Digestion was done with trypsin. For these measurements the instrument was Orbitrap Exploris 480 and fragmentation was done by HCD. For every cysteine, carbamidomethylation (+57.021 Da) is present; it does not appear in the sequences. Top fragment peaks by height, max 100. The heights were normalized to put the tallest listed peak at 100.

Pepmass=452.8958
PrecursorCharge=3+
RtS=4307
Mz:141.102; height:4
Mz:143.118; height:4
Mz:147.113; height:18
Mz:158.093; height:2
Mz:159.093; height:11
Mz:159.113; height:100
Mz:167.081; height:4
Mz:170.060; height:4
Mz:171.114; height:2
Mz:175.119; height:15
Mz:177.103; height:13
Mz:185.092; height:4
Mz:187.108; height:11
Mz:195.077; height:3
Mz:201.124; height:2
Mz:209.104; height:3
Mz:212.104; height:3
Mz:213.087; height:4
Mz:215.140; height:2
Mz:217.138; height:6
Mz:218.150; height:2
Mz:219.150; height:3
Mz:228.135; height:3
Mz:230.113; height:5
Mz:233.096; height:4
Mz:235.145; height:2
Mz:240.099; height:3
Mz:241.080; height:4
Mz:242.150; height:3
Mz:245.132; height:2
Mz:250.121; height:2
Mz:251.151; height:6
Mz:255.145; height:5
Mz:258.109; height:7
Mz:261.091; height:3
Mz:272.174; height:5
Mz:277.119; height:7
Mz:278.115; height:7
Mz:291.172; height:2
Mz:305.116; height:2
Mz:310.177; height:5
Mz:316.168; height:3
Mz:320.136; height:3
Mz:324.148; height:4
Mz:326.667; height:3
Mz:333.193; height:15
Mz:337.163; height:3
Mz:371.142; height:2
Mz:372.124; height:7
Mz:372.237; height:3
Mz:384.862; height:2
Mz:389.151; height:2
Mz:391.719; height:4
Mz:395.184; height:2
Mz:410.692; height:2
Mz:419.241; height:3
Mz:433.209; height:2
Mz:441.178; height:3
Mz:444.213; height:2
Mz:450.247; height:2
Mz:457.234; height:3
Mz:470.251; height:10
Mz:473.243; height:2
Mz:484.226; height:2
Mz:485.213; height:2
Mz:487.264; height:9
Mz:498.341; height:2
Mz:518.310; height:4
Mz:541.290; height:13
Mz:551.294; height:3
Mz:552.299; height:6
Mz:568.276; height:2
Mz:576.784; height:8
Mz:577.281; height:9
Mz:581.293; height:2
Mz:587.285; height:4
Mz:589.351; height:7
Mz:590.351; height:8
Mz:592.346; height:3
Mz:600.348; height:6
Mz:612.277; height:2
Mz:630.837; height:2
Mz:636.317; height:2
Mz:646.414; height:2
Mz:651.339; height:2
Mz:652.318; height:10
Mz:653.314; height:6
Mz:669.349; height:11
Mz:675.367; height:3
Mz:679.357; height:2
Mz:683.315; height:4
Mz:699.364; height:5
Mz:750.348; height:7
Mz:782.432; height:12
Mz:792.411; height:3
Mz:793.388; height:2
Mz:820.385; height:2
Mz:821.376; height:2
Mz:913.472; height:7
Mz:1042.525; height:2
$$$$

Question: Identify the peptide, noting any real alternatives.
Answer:
  SVQEMLQAHWK (confidence 99%)

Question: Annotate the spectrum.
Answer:
mz,ion
159.11,a2
147.11,y1
333.19,y2
541.29,y4
782.43,y6
187.11,b2
669.35,y5
159.09,W immonium
652.32,y5-NH3
470.25,y3
577.28,y9-NH3^2
576.78,y9-H2O^2
258.11,int QE
913.47,y7
217.14,int ML-CO
230.11,int QE-CO
233.10,int EM-CO
324.15,int HW
391.72,y6^2
337.16,int QAH
240.10,int QE-H2O
209.10,int AH
228.14,int VQ
242.15,int LQ
326.67,y5-NH3^2
316.17,y2-NH3
261.09,int EM
371.14,int QEM-H2O
450.25,int LQAH
395.18,int AHW
389.15,int QEM
1042.53,y8
444.21,b4
245.13,int ML

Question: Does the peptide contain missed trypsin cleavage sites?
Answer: Zero missed sites.

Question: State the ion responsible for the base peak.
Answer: You are looking at a2 at m/z 159.113, which corresponds to the first 2 residues (SV), charge 1+, minus CO.

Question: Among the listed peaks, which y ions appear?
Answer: y1, y2, y3, y4, y5, y6, y7 and y8.

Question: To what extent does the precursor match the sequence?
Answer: We calculate m/z 452.8958, so the error is 0.0 ppm.